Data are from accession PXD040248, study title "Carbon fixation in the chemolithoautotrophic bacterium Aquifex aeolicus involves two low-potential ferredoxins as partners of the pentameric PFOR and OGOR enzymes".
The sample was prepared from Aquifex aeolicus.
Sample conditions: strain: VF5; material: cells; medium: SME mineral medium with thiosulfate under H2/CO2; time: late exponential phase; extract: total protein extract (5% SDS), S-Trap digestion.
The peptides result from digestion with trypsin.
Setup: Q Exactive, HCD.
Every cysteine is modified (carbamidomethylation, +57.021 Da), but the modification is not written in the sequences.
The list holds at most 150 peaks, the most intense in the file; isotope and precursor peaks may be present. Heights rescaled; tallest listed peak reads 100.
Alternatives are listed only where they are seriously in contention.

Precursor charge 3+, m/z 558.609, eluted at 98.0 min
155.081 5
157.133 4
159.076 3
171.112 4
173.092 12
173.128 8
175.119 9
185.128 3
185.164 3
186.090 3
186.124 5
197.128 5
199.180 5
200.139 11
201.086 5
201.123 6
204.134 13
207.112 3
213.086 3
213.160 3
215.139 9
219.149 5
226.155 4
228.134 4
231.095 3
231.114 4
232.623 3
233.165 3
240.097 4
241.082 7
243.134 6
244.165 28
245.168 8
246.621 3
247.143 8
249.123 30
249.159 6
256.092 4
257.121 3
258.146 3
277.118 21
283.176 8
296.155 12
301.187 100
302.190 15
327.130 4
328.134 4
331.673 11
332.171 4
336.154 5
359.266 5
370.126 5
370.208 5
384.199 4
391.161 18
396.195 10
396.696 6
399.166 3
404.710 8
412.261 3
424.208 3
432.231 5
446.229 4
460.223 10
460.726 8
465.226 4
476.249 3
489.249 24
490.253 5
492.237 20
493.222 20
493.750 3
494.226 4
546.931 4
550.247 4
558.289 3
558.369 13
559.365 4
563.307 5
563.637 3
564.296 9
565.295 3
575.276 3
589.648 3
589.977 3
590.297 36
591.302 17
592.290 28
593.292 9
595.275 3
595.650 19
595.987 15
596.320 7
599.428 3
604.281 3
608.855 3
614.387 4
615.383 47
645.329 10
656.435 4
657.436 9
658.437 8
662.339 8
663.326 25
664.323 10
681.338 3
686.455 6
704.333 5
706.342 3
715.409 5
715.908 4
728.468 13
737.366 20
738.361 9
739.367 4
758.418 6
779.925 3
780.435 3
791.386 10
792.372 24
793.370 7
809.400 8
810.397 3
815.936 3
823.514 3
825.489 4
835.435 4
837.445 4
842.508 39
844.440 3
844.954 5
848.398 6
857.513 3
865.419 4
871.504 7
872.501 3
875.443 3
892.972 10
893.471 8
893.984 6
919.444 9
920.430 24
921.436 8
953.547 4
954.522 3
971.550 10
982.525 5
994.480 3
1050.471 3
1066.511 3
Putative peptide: QPFHVAEQFTGMPGK
Certainty: very strong
Formula: C76H112N20O21S
Calculated mass: 1672.8032 Da
Matched intensity: 48%
Backbone bonds with an ion: 7 of 14
Protein: ATP synthase subunit beta (atpD, O67828)
Protein positions: 417-431
Species: Aquifex aeolicus
Specificity: one end was not made by the enzyme
Order taken from the database: Q1-E7, G14-K15
Interpreted peaks: 155.08 = int PG | 159.08 = int TG | 171.11 = int VA | 173.09 = int AE-CO | 186.12 = y2-H2O | 201.09 = int AE | 204.13 = y2 | 231.11 = int FT-H2O | 246.62 = b4-H2O++ | 249.12 = int FT | 283.18 = y3-H2O | 296.16 = b5-H2O++ | 301.19 = y3 | 302.19 = y3 isotope | 331.67 = b6-H2O++ | 396.20 = b7-H2O++ | 396.70 = b7-H2O++ isotope | 424.21 = y8-H2O++ | 432.23 = y4 | 460.22 = b8-H2O++ | 460.73 = b8-H2O++ isotope | 489.25 = y5 | 490.25 = y5 isotope | 492.24 = b4-H2O | 493.22 = b4-NH3 | 494.23 = b4-NH3 isotope | 590.30 = y6 | 591.30 = y6 isotope | 592.29 = b5-NH3 | 593.29 = b5-NH3 isotope | 662.34 = b6-H2O | 663.33 = b6-NH3 | 664.32 = b6-NH3 isotope | 681.34 = int PFHVAE | 737.37 = y7 | 791.39 = b7-H2O | 792.37 = b7-NH3 | 793.37 = b7-NH3 isotope | 809.40 = b7 | 810.40 = b7 isotope | 848.40 = y8-NH3 | 865.42 = y8 | 919.44 = b8-H2O | 920.43 = b8-NH3 | 921.44 = b8-NH3 isotope | 1066.51 = b9-H2O